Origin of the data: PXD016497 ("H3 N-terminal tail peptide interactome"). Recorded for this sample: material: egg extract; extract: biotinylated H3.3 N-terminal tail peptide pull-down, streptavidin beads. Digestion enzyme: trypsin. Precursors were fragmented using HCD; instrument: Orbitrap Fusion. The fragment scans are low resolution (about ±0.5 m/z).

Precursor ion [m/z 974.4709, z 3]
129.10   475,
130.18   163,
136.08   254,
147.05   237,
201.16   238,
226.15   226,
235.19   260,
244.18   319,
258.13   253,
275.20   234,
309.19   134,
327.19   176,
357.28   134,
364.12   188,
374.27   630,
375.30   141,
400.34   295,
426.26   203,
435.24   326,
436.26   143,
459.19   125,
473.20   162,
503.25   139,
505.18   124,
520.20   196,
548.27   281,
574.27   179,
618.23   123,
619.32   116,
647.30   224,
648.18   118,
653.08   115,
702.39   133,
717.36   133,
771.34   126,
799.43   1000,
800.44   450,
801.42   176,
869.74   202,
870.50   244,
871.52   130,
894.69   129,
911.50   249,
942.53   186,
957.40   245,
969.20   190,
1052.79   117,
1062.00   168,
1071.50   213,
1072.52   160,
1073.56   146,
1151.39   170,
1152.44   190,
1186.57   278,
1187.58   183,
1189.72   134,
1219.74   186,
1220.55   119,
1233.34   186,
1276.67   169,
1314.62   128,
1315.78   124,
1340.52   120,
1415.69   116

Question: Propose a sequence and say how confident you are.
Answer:
#1 YAEALVSCDQAINGATQDNSAPQTVVQK - 99%

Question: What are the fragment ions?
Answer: y1-H2O+ (129.10); Y immonium (136.08); y1+ (147.05); b2+ (235.19); y2-NH3+ (258.13); y2+ (275.20); b3+ (364.12); y3+ (374.27); y3+ isotope (375.30); y7++ (400.34); b4+ (435.24); y4+ (473.20); b5+ (548.27); y5+ (574.27); b6+ (647.30); b6+ isotope (648.18); y6+ (702.39); y7+ (799.43); y7+ isotope (800.44); y8+ (870.50); y8+ isotope (871.52); y9+ (957.40); b21++ (1062.00); y10+ (1071.50); y10+ isotope (1072.52); b11+ (1151.39); y11+ (1186.57); y12+ (1314.62); y12+ isotope (1315.78); y13+ (1415.69)

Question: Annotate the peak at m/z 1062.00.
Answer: Ion: b21++. m/z: 1062.00. Corresponds to the first 21 residues (YAEALVSCDQAINGATQDNSA), charge 2+.

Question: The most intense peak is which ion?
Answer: Assignment for m/z 799.43: y7+, i.e. the last 7 residues (PQTVVQK), charge 1+.

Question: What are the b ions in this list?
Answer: b2, b3, b4, b5, b6, b11 and b21.